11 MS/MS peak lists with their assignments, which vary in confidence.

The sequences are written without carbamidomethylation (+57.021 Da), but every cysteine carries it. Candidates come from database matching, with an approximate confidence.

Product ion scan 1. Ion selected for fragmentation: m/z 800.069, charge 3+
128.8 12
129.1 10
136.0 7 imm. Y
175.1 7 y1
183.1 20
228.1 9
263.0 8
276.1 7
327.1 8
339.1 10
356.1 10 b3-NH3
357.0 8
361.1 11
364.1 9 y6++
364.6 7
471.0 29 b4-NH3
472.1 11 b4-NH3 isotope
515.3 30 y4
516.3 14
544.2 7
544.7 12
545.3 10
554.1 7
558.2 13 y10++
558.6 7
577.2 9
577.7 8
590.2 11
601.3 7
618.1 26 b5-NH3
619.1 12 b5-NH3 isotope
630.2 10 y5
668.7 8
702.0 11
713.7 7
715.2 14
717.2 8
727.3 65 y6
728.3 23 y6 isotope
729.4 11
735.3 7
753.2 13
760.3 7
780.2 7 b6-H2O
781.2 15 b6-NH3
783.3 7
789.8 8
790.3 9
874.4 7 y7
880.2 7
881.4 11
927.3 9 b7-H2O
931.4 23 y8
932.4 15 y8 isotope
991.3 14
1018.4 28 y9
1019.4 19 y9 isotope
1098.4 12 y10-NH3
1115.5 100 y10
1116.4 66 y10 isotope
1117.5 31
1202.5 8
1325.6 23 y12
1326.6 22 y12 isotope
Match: QPM(+15.99)DFYFKPIPSGFPDNILR
Reliability: fairly high
Alternative assignments: n/a
Mods: oxidation on M3; Elemental formula: C113H164N26O30S; From protein: N-acyl-D-glucosamine 2-epimerase (Tery_5018, Q10UZ4)

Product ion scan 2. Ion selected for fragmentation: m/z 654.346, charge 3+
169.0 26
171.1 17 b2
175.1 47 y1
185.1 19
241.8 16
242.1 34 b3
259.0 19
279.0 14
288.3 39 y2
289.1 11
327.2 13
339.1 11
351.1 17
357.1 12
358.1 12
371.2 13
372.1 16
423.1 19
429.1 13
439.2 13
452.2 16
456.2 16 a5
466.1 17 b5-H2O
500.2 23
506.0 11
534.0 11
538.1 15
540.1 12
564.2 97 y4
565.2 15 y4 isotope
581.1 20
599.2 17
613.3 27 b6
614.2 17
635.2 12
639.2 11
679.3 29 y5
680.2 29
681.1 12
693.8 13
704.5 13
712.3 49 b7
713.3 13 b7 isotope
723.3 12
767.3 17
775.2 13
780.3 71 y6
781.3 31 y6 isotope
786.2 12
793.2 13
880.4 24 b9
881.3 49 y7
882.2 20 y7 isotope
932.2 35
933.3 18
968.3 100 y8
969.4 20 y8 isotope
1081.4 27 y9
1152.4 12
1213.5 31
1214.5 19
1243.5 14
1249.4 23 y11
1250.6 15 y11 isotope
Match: LGAIEEVPALSTTDFEIR
Reliability: high
Alternative assignments: n/a
Mods: none; Elemental formula: C87H141N21O30; From protein: Biotin carboxylase (Tery_2188, Q113A6)

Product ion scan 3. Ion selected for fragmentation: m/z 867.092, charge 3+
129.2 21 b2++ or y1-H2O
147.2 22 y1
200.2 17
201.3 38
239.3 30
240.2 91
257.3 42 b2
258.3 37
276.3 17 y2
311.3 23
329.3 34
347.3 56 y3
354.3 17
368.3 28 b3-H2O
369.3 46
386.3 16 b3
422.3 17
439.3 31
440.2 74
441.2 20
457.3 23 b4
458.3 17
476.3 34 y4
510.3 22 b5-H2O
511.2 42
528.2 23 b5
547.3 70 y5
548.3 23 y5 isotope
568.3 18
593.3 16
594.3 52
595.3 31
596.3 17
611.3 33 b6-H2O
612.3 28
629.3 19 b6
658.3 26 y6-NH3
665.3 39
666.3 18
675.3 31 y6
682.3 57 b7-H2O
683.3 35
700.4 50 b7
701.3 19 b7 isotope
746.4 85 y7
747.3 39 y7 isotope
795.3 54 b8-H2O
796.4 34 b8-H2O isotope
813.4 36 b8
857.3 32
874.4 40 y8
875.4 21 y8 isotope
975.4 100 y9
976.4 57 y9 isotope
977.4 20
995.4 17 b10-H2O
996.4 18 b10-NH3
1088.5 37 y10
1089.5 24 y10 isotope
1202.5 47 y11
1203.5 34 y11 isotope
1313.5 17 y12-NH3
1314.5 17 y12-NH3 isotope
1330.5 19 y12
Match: QQEAATALAEQQQNLTQAQAEAEK
Reliability: high
Alternative assignments: n/a
Mods: none; Elemental formula: C106H175N33O43; From protein: ATP synthase subunit b (atpF, Q112Z4)

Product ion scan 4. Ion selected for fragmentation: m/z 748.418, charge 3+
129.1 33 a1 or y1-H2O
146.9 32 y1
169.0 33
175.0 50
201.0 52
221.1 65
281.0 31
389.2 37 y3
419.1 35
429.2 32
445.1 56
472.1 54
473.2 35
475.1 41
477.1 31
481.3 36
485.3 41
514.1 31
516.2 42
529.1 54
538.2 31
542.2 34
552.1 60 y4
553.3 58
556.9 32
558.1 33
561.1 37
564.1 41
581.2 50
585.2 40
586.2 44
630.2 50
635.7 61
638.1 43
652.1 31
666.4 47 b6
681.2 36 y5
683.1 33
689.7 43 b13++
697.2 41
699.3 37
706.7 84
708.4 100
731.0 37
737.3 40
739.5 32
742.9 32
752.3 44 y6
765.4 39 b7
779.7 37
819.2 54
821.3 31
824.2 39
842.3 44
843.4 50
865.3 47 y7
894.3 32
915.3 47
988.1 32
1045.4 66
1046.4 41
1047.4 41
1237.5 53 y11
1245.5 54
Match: RQGKPVVQLATEAIAEYLEK
Reliability: fairly high
Alternative assignments: n/a
Mods: none; Elemental formula: C100H167N27O31; From protein: Sulfite reductase [ferredoxin] (Tery_3544, Q10YP3)

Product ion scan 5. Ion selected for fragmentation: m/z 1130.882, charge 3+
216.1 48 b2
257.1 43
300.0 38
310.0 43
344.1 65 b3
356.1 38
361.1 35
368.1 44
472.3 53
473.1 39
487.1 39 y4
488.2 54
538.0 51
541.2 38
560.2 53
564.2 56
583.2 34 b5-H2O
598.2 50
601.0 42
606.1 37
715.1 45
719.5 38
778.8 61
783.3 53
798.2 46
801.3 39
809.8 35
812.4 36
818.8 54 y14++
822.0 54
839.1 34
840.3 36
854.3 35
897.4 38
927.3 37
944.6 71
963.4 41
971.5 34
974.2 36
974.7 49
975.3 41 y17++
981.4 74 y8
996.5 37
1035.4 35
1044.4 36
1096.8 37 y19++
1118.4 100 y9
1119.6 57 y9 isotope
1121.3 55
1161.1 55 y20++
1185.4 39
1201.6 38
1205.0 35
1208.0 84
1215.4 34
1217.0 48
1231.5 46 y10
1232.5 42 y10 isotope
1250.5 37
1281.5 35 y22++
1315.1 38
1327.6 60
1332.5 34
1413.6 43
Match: SQQQETQIQQLESQVASM(+15.99)VLHESYDALQR
Reliability: high
Alternative assignments: n/a
Mods: oxidation on M18; Elemental formula: C141H228N42O53S; From protein: CopG-like DNA-binding (Tery_4108, Q10XA8)

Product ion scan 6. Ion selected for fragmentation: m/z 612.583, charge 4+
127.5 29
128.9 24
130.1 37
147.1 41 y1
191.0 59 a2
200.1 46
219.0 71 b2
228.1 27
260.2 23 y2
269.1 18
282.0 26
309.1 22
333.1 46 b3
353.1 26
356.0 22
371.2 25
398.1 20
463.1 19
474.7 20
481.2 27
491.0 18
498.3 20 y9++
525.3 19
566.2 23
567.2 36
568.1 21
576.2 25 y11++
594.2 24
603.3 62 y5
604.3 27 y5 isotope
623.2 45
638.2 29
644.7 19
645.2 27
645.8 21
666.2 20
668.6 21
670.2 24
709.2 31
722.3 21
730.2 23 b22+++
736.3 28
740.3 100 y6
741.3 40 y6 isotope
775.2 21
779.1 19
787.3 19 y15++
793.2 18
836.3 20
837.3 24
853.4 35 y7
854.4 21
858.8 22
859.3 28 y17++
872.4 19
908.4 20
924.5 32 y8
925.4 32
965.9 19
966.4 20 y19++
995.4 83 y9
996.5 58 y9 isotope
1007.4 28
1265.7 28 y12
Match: M(+15.99)ANLATIGSHAVNGVAALHTELLK
Reliability: high
Alternative assignments: n/a
Mods: oxidation on M1; Elemental formula: C106H179N31O33S; From protein: Alpha-1,4 glucan phosphorylase (Tery_3694, Q10YB9)

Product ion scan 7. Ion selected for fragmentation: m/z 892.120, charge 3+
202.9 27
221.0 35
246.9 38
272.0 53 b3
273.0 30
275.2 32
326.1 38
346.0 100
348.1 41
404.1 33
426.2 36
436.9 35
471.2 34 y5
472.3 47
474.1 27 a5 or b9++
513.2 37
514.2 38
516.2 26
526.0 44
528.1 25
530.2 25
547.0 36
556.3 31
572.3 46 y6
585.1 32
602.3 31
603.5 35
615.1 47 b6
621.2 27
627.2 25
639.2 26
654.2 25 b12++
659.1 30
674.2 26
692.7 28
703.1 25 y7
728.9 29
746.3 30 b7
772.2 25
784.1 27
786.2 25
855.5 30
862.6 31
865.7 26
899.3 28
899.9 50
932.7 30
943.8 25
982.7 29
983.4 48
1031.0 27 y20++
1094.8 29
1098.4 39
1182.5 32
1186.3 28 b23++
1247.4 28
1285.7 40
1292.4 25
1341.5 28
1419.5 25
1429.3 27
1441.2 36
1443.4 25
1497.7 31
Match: GVDMVLMLSTM(+15.99)LHSIGVGNMTPAGVK
Reliability: low
Alternative assignments: GVDMVLMLSTMLHSIGVGNM(+15.99)TPAGVK [very low]; GVDMVLM(+15.99)LSTMLHSIGVGNMTPAGVK [very low]
The fragments leave the site open.
From protein: ornithine cyclodeaminase (Tery_4659, Q10VU6)

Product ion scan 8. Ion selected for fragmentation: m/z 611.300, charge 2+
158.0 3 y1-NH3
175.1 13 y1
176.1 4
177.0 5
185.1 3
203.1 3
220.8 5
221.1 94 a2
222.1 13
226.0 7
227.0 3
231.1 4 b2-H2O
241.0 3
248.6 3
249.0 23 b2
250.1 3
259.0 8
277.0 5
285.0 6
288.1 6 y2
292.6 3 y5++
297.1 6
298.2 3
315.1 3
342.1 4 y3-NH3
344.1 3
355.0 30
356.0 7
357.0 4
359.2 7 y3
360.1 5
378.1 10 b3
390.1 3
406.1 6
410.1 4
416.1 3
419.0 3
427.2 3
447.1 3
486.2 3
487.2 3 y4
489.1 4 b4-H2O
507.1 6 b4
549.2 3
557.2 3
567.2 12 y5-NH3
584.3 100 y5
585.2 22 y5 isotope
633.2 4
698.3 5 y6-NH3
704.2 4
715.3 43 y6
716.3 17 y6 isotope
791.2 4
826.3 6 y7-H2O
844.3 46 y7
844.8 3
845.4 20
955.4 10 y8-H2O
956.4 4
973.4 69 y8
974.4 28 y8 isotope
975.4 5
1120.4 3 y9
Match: TFEEMPQAIR
Reliability: high
Alternative assignments: n/a
Mods: none; Elemental formula: C53H84N14O17S; From protein: Cell division protein SepF (sepF, Q10V94)

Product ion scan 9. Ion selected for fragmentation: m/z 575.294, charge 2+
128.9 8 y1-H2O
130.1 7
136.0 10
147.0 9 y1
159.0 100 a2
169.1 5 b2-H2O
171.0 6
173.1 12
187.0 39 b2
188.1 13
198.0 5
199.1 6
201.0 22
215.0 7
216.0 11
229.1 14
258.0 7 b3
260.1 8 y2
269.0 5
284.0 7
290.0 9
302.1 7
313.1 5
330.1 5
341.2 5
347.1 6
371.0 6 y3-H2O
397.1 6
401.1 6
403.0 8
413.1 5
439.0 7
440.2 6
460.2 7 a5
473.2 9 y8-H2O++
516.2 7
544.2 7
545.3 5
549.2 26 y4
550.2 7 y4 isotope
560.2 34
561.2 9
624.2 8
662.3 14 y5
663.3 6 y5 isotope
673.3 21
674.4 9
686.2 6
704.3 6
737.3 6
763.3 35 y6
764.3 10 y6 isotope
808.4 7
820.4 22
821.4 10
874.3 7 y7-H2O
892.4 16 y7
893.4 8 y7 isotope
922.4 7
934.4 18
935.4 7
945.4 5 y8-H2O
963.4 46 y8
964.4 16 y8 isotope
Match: SVAETLCELK
Reliability: high
Alternative assignments: n/a
Mods: only the fixed ones; Elemental formula: C48H84N12O18S; From protein: Uncharacterized protein (Tery_3159, Q10ZN7)

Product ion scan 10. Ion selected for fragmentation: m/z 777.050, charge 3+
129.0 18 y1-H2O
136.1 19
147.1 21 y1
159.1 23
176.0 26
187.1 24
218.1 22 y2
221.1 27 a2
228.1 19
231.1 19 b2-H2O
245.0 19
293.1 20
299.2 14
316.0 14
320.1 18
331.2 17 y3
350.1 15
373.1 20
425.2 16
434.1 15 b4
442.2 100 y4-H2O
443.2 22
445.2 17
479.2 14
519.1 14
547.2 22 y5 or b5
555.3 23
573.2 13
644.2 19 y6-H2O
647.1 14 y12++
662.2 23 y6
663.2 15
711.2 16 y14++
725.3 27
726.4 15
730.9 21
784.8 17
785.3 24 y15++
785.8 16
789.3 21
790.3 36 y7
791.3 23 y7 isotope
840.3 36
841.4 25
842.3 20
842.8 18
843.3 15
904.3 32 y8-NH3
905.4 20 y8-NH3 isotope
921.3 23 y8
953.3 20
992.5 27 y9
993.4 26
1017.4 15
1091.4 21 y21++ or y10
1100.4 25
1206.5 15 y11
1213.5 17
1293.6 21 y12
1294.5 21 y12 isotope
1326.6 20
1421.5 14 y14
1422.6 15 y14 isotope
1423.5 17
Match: FTQGLVDFGASDVAMKDSEIAK
Reliability: high
Alternative assignments: n/a
Mods: none; Elemental formula: C102H161N25O35S; From protein: Phosphate-binding protein (Tery_3534, Q10YQ2)

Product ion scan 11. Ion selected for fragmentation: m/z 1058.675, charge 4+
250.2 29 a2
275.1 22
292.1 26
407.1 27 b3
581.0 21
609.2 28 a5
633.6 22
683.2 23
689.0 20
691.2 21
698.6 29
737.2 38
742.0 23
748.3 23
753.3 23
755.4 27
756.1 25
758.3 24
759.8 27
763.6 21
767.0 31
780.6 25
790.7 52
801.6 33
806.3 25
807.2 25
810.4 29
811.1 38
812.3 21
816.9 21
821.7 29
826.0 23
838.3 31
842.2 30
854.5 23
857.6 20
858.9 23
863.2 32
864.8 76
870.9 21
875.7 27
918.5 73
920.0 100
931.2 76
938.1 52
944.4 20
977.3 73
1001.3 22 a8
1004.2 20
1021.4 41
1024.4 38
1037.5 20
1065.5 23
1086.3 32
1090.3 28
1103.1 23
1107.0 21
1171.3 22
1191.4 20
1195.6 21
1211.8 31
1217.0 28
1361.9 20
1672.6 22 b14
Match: NYETENYDQDQGSQNYQYQSSENYQDQGSDNYQTK
Reliability: low
Alternative assignments: n/a

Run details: Sampled organism(s): Trichodesmium erythraeum IMS101. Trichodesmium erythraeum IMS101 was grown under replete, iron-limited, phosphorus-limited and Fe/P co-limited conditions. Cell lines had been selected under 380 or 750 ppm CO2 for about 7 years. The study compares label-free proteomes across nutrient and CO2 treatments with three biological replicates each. Sample conditions: strain: IMS101. The digestion used trypsin. Tandem mass spectra were obtained on Orbitrap Fusion. Fragment m/z values are accurate only to about 0.5.